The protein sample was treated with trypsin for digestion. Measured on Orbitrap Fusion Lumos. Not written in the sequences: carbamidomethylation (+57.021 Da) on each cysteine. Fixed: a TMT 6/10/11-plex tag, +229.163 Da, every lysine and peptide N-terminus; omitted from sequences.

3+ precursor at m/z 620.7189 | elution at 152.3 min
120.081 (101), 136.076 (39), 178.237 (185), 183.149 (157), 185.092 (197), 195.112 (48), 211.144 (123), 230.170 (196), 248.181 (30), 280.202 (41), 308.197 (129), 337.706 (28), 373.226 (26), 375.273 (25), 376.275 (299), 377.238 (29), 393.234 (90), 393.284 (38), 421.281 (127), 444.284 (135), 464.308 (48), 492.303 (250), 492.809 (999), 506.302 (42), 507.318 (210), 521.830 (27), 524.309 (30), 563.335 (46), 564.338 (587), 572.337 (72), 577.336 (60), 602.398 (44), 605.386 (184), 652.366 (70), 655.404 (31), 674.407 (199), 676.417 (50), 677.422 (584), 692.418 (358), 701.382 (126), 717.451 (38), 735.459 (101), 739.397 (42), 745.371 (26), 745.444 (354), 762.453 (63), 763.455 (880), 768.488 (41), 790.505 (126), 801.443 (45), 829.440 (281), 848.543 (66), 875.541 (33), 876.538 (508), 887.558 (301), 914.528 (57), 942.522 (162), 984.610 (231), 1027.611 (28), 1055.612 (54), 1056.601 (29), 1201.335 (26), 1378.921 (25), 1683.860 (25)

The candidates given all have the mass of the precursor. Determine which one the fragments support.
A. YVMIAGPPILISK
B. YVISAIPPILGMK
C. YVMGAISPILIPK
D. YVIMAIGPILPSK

B, YVISAIPPILGMK.

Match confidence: very strong
Peak annotations:
136.08,Y immonium
183.15,internal IP-CO
195.11,internal PP
211.14,internal IP
230.17,intact tag
308.20,internal IPP
376.28,y1
393.23,b1
421.28,internal IPPI
444.28,y6++
464.31,a2
492.30,b2
492.81,y7++
507.32,y2
564.34,y3
605.39,b3
674.41,b4-H2O
676.42,y11-NH3++
677.42,y4
692.42,b4
735.46,a5
745.44,b5-H2O
763.46,b5
790.51,y5
848.54,a6
876.54,b6
887.56,y6
984.61,y7